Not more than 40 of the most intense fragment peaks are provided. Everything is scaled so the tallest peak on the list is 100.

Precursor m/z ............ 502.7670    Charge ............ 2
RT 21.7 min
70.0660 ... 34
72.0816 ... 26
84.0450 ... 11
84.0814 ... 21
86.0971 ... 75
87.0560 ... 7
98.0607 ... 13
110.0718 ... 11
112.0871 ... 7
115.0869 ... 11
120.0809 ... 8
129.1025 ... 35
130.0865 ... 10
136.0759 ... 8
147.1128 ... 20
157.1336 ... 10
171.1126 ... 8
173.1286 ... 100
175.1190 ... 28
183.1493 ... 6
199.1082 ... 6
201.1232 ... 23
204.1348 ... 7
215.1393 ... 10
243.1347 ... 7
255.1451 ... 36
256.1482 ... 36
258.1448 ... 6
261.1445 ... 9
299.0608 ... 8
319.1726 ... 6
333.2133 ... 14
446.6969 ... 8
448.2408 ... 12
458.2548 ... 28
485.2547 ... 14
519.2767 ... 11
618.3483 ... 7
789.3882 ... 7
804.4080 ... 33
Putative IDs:
  SLGEVAN[+0.9840]SVK - secure, 99%
Modified residues: deamidation on N7
Mass error: +0.9 ppm
Matched intensity: 56%
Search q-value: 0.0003
Source protein: Phenylalanine--tRNA ligase alpha subunit (pheS, Q1D6E0)
Protein's organism: Myxococcus xanthus
Precursor neutral mass: 1003.519 Da
Stretches of unproven order: S1-L2, S8-V9
Assignments: 173.1286 a2+, 86.0971 Imm-L/I, 129.1025 y1-H2O+, 804.4080 y8+, 72.0816 Imm-V, 201.1232 b2+, 84.0814 Imm-K-NH3, 147.1128 y1+, 333.2133 y3+, 448.2408 y4+, 519.2767 y5+, 84.0450 Imm-E-H2O, 130.0865 y1-NH3+, 171.1126 internal-LG, 618.3483 y6+, 258.1448 b3+

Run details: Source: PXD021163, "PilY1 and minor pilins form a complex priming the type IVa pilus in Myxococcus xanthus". The sample material stems from Myxococcus xanthus DK 1622. Sample details: strain: DK1622 derivative. The sample was digested using trypsin. Instrument: Q Exactive.